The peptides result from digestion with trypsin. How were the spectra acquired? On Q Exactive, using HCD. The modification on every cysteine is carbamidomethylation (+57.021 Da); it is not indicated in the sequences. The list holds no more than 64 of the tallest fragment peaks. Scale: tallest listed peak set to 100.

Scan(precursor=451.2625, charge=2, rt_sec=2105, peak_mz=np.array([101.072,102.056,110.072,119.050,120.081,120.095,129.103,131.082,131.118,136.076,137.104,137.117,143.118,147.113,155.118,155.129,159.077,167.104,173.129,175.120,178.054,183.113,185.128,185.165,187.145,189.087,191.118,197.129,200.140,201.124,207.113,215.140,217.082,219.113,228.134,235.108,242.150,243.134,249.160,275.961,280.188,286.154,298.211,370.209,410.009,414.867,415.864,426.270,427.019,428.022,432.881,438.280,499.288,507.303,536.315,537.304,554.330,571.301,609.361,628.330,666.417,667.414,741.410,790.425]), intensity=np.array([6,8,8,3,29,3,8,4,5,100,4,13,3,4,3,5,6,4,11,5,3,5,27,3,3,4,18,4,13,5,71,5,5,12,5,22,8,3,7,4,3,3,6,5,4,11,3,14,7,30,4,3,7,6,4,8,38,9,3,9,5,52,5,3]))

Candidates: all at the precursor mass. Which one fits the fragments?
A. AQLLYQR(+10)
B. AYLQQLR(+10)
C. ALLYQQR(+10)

B, which is AYLQQLR(+10). Per candidate, the matched b and y ions number 2 for A, 6 for B and 2 for C.

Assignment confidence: 99%
Peak labels:
- 101.07: imm Q
- 136.08: imm Y
- 185.13: y1
- 207.11: a2
- 235.11: b2
- 242.15: int(LQ)
- 298.21: y2
- 370.21: int(LQQ)
- 426.27: y3
- 536.32: y4-H2O
- 537.30: y4-NH3
- 554.33: y4
- 667.41: y5